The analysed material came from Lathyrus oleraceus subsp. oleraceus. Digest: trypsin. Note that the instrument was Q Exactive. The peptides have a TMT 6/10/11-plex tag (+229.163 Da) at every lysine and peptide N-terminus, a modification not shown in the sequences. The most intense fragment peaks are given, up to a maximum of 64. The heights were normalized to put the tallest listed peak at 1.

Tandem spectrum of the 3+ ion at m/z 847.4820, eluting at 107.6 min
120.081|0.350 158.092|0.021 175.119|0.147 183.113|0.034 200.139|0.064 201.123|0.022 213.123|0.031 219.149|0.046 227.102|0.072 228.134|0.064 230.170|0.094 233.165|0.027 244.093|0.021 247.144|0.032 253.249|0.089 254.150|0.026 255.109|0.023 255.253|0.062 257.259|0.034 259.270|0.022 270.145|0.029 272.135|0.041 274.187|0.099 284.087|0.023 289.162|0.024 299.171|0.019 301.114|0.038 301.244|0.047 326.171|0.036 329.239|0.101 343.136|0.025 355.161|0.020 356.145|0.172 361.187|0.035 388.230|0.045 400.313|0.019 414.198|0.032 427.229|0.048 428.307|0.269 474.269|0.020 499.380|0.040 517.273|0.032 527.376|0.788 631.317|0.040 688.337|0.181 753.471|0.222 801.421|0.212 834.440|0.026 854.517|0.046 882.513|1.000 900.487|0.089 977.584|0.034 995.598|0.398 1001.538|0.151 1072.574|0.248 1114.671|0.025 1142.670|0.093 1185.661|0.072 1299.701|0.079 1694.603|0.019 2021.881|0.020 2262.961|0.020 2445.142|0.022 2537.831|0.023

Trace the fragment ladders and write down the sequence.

The precursor m/z of 847.4820 at charge 3+ translates to a neutral mass of 2539.424 Da.

We read the y series from the C-terminus, starting from water plus a proton (19.018):
y1 175.119: +156.101 = R
y2 289.162: +114.043 = N
y3 388.230: +99.068 = V
y4 517.273: +129.043 = E
y5 631.317: +114.044 = N
y6 688.337: +57.020 = G
y7 801.421: +113.084 = L/I
y8 900.487: +99.066 = V
y9 1001.538: +101.051 = T
y10 1072.574: +71.036 = A
y11 1185.661: +113.087 = L/I
y12 1299.701: +114.040 = N
Whole peptide (MH+) minus the last y ion: 1240.73 = an unresolved gap

b ladder (N-terminus first), start = proton (1.007):
b1 329.239: +328.232 = V with the terminal +229.16
b2 428.307: +99.068 = V
b3 527.376: +99.069 = V
b5 753.471: +226.095 = a gap, perhaps E + P
b6 882.513: +129.042 = E
b7 995.598: +113.085 = L/I
b8 1142.670: +147.072 = F

Between the cleavages of b 1142.670 and y 1299.701, by the precursor mass: 99.07 = V

These steps get as far as VVV[226.095]ELFVNLATVLGNEVNR, leaving the gaps open. L stands for leucine or isoleucine, which have the same mass.

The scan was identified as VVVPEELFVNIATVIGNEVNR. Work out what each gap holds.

- PE: calculated 226.095, observed 226.095
Whole peptide: calculated 2539.421 Da, measured 2539.424.

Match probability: 0.99
Fragment ions: b(6) = 882.513 | b(3) = 527.376 | b(7) = 995.598 | immonium F = 120.081 | b(2) = 428.307 | y(10) = 1072.574 | b(5) = 753.471 | y(7) = 801.421 | y(6) = 688.337 | internal PEE = 356.145 | y(9) = 1001.538 | y(1) = 175.119 | b(1) = 329.239 | intact tag = 230.170 | b(8) = 1142.670 | y(8) = 900.487 | y(12) = 1299.701 | y(11) = 1185.661 | internal PE = 227.102 | internal NI-CO = 200.139 | internal NI = 228.134 | a(1) = 301.244 | internal FV-CO = 219.149 | a(6) = 854.517 | y(3) = 388.230 | y(2)-NH3 = 272.135 | y(5) = 631.317 | a(3) = 499.380 | internal GNE = 301.114 | internal VPE = 326.171 | internal FVN = 361.187 | b(7)-H2O = 977.584 | internal TV-H2O = 183.113 | internal FV = 247.144 | y(4) = 517.273 | internal IGNE = 414.198 | a(8) = 1114.671 | y(2) = 289.162 | internal TV = 201.123 | y(1)-NH3 = 158.092 | internal NE = 244.093 | internal LFVN = 474.269 | a(2) = 400.313 | internal NIA = 299.171